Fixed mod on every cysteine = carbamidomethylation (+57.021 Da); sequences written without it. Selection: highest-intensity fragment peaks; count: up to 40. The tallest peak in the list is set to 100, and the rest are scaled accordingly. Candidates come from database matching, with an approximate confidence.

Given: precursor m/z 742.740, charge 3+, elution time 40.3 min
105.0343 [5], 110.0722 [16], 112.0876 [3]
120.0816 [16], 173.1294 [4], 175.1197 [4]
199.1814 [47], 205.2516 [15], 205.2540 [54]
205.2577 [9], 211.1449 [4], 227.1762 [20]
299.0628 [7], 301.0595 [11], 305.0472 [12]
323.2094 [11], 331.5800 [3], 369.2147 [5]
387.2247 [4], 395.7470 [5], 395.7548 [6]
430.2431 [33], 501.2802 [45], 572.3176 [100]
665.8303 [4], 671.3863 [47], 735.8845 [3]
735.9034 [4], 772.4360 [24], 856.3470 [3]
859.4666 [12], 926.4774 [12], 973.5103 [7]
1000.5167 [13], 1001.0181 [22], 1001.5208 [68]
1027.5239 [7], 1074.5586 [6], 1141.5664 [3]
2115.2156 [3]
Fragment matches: {"y1": 175.1197, "y4": 430.2431, "y5": 501.2802, "y6": 572.3176, "y7": 671.3863, "y8": 772.4360, "y9": 859.4666, "y10": 973.5103, "y11": 1074.5586, "y20 2+": 1000.5167, "b2": 227.1762, "a2": 199.1814, "LP internal": 211.1449, "PPK internal": 323.2094, "immonium R-NH3": 112.0876, "immonium F": 120.0816, "y20 2+ M+1": 1001.0181}
Top candidate: LLPPKPSSQGFTNSTVAAPSAR (probable)
Molecular formula: C98H160N28O31 | Calculated monoisotopic mass: 2225.1804 Da | Matched intensity: 61% | Protein match: Transcriptional-regulating factor 1 (TRERF1, Q96PN7) | Protein positions: 592-613 | Residues the ladder does not order: P3-F11, P19-A21

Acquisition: The material is from Homo sapiens. The sample: strain: U2OS; material: cells; method: Q Exactive HF; fraction: F4. The proteins underwent trypsin digestion. The fragments were produced by HCD.